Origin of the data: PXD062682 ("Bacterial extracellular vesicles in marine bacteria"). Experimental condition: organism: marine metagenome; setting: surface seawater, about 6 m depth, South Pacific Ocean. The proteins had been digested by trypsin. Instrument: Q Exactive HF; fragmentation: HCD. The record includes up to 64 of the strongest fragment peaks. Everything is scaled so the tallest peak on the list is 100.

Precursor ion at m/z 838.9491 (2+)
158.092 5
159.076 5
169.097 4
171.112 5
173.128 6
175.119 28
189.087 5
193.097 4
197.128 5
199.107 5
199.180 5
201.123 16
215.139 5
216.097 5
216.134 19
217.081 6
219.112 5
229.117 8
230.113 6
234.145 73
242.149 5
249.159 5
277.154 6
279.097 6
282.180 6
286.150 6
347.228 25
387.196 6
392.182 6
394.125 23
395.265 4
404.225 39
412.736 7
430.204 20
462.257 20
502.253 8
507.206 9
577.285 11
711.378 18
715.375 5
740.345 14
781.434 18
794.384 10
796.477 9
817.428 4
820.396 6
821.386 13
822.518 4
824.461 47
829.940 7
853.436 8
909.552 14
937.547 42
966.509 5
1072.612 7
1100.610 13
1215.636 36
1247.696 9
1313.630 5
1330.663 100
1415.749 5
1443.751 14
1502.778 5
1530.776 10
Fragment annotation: y2 = 234.145; y3 = 347.228; y4 = 462.257; y5 = 577.285; y6 = 740.345; y7 = 853.436; y8 = 966.509; y11 = 1247.696; y14 2+ = 781.434; b2 = 217.081; b4 = 430.204; b7 = 711.378; b8 = 824.461; b8 2+ = 412.736; b9 = 937.547; b10 = 1100.610; b11 = 1215.636; b12 = 1330.663; b13 = 1443.751; b14 = 1530.776; y2-H2O = 216.134; b8-NH3 2+ = 404.225; b12-NH3 = 1313.630; a2 = 189.087; a9 = 909.552; a10 = 1072.612; a13 = 1415.749; a14 = 1502.778; precursor-H2O 2+ = 829.940; internal TG = 159.076; internal PA = 169.097; internal LS-CO = 173.128; internal LS = 201.123; internal DL = 229.117; internal IY-CO = 249.159; internal IY = 277.154; internal YD = 279.097; internal PAL = 282.180; internal IYD = 392.182; internal YDD = 394.125; internal PALI = 395.265; internal IYDD = 507.206
Proposed peptide: DTGRPALIIYDDLSK [confident]
Bond coverage: 11 of 14; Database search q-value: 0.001; Order not shown by the fragments: G3-R4, P5-L7